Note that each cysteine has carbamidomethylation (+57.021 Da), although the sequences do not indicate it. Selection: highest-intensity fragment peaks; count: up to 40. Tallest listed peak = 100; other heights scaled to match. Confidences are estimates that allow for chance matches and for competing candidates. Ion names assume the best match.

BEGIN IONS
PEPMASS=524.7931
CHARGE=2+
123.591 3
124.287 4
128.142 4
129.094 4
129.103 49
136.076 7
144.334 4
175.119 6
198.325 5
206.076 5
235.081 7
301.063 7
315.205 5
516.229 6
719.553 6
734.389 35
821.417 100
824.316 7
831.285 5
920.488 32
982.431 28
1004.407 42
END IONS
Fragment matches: 175.119: y1 +R, 734.389: y6, 821.417: y7 +S, 920.488: y8 +V, 315.205: b3 +KVS, 136.076: imm Y
Top hit: KVSPVYAER (confident)
Modifications: none
Calculated mass: 1047.5713 Da
Error: +0.3 ppm
Intensity explained: 50%
Bond coverage: 4 of 8
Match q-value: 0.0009
Protein: Integrin beta pat-3-like (LOC113501578, A0A7E5WD56)
Position in protein: 81-89
Stretches of unproven order: P4-E8

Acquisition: The study's record names Spodoptera frugiperda and Trichoplusia ni. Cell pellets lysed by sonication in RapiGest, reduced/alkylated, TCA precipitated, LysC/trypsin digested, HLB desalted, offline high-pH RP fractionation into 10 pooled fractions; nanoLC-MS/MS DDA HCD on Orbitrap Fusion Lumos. The enzyme used for digestion was trypsin. The software merged each recognised isotope cluster into one peak at charge 1.